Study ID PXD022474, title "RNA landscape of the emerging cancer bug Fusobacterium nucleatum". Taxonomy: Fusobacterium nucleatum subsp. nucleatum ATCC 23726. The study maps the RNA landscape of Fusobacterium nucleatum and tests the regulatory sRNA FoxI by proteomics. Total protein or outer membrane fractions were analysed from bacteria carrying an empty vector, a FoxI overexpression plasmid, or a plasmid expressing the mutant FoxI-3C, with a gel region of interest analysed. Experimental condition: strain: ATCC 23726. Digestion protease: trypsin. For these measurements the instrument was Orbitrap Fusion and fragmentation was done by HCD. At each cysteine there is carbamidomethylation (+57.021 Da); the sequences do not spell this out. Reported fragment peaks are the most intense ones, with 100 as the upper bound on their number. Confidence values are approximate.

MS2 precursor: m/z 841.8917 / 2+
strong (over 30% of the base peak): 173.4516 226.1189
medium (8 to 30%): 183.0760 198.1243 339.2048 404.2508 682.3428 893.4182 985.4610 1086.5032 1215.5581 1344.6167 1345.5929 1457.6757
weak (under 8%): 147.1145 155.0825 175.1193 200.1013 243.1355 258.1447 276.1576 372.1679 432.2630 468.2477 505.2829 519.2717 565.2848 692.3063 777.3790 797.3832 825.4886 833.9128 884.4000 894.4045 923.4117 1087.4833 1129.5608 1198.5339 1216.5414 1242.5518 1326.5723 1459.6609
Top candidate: [Delta:H(2)C(2)]-AQIEETTSDYDKEK 0.85
Modifications: an acetaldehyde adduct on the N-terminus
Matched intensity: 59%
Observed mass: 1681.769 Da
Order taken from the database: A1-Q2
Annotation: {"147.1145": "y1", "198.1243": "a2", "226.1189": "b2", "243.1355": "internal IE", "258.1447": "y2-H2O", "276.1576": "y2", "339.2048": "b3", "404.2508": "y3", "468.2477": "b4", "519.2717": "y4", "682.3428": "y5", "797.3832": "y6", "884.4000": "y7", "985.4610": "y8", "1086.5032": "y9", "1198.5339": "y10-NH3", "1215.5581": "y10", "1326.5723": "y11-H2O", "1457.6757": "y12"}